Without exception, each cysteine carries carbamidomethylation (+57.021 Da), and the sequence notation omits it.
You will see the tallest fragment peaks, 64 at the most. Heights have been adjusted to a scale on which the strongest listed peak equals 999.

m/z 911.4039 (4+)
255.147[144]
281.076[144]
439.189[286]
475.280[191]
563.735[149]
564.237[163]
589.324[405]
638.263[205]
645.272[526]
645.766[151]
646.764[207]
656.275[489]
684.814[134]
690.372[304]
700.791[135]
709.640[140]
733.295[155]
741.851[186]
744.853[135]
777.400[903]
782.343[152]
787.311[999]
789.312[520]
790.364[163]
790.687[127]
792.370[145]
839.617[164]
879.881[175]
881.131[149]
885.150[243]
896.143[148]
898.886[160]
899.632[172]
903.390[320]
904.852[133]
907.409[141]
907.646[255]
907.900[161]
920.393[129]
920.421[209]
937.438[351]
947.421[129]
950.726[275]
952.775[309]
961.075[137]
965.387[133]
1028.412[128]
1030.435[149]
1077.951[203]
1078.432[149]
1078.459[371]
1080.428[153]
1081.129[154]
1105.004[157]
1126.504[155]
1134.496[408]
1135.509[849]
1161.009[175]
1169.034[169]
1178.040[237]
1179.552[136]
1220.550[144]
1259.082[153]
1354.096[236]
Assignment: CIHSSAMPQNYQDSLGHEVIVN(-17.03)NQCSTNSLQK (unlikely); CIHSSAMPQNYQDSLGHEVIVNN(-17.03)QCSTNSLQK (unlikely); CIHSSAMPQNYQDSLGHEVIVNNQ(-17.03)CSTNSLQK (unlikely)
Observed mass: 3641.586 Da
Fragment matches, assuming the first: 439.189: VN(-17.03)NQ internal | 475.280: y4 | 563.735: b10(2+) | 564.237: b10(2+) isotope | 589.324: y5 | 638.263: b6-18 | 645.272: b11(2+) | 656.275: b6 | 690.372: y6 | 700.791: b12-17(2+) | 744.853: y13(2+) | 777.400: y7 | 787.311: b7 | 920.393: y8-17 | 920.421: y24(3+) | 937.438: y8 | 947.421: y17-17(2+) | 952.775: y25(3+) | 1028.412: b18(2+) | 1077.951: b19(2+) | 1078.459: b19(2+) isotope | 1105.004: y20-17(2+) | 1134.496: b20(2+) | 1169.034: y21-17(2+) | 1179.552: y10 | 1259.082: y22(2+)

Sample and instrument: Conditions of this sample: organism: Macaca fascicularis; material: sperm. Enzymatic digestion was performed using trypsin. Data were collected on timsTOF Pro.